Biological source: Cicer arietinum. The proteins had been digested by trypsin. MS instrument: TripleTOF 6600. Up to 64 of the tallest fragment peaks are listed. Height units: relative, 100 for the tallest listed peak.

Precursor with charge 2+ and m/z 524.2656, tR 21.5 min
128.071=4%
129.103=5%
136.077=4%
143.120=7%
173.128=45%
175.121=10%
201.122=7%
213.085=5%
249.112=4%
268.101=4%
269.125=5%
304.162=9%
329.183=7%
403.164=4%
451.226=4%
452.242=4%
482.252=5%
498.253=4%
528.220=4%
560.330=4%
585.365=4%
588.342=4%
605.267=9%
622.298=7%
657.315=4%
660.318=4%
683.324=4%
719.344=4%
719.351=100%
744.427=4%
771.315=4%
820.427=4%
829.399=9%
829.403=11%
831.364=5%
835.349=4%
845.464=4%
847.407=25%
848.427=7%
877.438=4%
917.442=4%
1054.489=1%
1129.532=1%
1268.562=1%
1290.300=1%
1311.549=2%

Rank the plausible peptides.
#1 SIQPGNFER - confident, 99%

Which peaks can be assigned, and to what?
y1 (175.121), y2 (304.162), y3 (451.226), y5 (622.298), y6 (719.344), y7 (847.407), b2 (201.122), b3 (329.183), y5-17 (605.267), y7-18 (829.399), a2 (173.128), int PGN (269.125)

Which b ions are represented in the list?
b2 and b3.

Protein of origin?
glucan endo-1,3-beta-D-glucosidase (LOC101496323, A0A1S2Y341), residues 325 to 333.